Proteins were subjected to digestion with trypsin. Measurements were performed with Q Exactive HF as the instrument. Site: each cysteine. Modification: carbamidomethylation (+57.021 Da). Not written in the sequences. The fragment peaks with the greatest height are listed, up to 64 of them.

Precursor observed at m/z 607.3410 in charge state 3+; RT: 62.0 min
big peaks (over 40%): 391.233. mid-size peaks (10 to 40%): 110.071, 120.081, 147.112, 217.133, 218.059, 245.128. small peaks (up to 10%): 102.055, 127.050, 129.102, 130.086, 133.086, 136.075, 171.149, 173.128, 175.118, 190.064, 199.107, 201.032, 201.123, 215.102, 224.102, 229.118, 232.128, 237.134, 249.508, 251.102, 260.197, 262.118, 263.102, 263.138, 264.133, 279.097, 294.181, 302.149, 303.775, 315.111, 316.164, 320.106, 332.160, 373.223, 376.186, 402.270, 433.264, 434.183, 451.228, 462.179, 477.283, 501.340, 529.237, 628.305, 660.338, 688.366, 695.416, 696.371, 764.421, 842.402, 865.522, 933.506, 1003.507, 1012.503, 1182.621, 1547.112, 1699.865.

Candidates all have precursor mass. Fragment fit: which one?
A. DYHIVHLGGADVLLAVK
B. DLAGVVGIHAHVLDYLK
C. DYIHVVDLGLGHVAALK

Answer C: DYIHVVDLGLGHVAALK. b and y ions matched in the spectrum: 4 for A, 4 for B and 14 for C.

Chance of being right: 99%
Fragment ions: immonium H (110.071) | y1-18 (129.102) | y1-17 (130.086) | immonium Y (136.075) | y1 (147.112) | a2 (251.102) | y2 (260.197) | b2 (279.097) | y4 (402.270) | y9^2 (433.264) | int HVVD (451.228) | y5 (501.340) | b4 (529.237) | b5 (628.305) | b12^2 (660.338) | y7 (695.416) | b7 (842.402) | y9 (865.522) | b9 (1012.503) | b11 (1182.621)